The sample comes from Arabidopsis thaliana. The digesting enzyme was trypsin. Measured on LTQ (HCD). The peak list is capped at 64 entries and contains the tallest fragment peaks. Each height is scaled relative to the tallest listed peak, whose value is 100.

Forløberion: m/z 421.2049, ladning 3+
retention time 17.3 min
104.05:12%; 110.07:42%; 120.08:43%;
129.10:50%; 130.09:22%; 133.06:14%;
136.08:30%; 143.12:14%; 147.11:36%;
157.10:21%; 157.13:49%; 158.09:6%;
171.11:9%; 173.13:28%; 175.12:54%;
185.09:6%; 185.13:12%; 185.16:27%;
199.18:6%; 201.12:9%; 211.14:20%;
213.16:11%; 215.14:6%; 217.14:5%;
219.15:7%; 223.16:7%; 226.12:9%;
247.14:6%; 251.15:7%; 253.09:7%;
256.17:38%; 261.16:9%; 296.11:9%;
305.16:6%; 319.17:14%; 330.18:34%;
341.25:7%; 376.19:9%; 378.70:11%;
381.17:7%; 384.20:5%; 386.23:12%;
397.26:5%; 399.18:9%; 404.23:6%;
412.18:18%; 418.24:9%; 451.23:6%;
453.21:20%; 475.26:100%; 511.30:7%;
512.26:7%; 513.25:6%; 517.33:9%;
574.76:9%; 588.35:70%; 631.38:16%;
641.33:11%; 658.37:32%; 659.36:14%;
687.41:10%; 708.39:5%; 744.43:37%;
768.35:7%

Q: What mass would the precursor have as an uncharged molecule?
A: Neutral mass = 3 × (m/z − 1.00728) = 1260.593 Da.

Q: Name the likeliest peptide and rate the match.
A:
- LGWHDAGTYNK (prob. 99%)

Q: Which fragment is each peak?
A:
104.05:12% ?; 110.07:42% imm H; 120.08:43% ?;
129.10:50% y_1-H2O; 130.09:22% y_1-NH3; 133.06:14% ?;
136.08:30% imm Y; 143.12:14% a_2; 147.11:36% y_1;
157.10:21% ?; 157.13:49% ?; 158.09:6% ?;
171.11:9% b_2; 173.13:28% ?; 175.12:54% ?;
185.09:6% ?; 185.13:12% ?; 185.16:27% ?;
199.18:6% ?; 201.12:9% ?; 211.14:20% ?;
213.16:11% ?; 215.14:6% ?; 217.14:5% ?;
219.15:7% ?; 223.16:7% ?; 226.12:9% ?;
247.14:6% ?; 251.15:7% ?; 253.09:7% ?;
256.17:38% ?; 261.16:9% y_2; 296.11:9% ?;
305.16:6% ?; 319.17:14% ?; 330.18:34% ?;
341.25:7% ?; 376.19:9% ?; 378.70:11% ?;
381.17:7% ?; 384.20:5% ?; 386.23:12% ?;
397.26:5% ?; 399.18:9% ?; 404.23:6% ?;
412.18:18% ?; 418.24:9% ?; 451.23:6% ?;
453.21:20% y_8++; 475.26:100% ?; 511.30:7% ?;
512.26:7% ?; 513.25:6% ?; 517.33:9% ?;
574.76:9% y_10++; 588.35:70% ?; 631.38:16% ?;
641.33:11% ?; 658.37:32% ?; 659.36:14% ?;
687.41:10% ?; 708.39:5% ?; 744.43:37% ?;
768.35:7% y_7

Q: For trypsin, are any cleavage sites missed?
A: No missed sites.

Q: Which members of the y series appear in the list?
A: y1, y2, y7, y8 and y10.

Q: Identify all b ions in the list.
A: b2.

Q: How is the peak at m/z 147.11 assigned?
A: The ion observed at m/z 147.11 is y_1. It represents the last residue (K), charge 1+.